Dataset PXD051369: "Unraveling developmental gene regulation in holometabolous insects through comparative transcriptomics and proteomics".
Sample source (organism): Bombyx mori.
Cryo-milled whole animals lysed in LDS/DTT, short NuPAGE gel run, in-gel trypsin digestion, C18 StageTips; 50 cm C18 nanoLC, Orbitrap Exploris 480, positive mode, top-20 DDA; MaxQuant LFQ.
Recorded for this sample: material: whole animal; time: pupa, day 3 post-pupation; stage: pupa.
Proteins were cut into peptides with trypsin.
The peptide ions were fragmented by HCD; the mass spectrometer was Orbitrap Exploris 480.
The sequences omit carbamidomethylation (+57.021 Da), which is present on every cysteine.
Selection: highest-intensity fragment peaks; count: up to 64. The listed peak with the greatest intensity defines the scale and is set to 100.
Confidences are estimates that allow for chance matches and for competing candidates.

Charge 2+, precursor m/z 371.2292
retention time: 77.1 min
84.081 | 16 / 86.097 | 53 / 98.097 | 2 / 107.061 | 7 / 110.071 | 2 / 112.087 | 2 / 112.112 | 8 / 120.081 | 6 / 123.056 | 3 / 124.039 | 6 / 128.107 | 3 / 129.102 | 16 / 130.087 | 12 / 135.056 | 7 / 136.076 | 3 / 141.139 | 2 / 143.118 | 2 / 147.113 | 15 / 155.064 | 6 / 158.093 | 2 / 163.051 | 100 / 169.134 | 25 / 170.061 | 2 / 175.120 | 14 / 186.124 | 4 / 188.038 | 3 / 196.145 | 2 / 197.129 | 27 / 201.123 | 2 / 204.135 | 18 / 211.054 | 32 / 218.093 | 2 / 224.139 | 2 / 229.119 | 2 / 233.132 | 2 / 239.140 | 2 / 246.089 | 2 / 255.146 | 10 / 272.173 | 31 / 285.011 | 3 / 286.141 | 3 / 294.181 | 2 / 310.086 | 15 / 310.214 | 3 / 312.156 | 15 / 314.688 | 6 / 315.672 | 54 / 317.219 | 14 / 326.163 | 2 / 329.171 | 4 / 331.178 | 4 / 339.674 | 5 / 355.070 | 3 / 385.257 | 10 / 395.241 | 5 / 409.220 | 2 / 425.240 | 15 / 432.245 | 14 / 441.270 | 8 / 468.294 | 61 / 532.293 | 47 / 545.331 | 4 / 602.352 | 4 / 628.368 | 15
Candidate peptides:
1. (+26.02)-LGIDLGK (75%)
Fragment ions: 84.081 immonium K-17; 86.097 immonium L/I; 112.112 a1; 129.102 y1-18; 130.087 y1-17; 147.113 y1; 169.134 a2; 186.124 y2-18; 197.129 b2; 204.135 y2; 286.141 int GID; 310.214 b3; 317.219 y3; 425.240 b4; 432.245 y4; 545.331 y5; 602.352 y6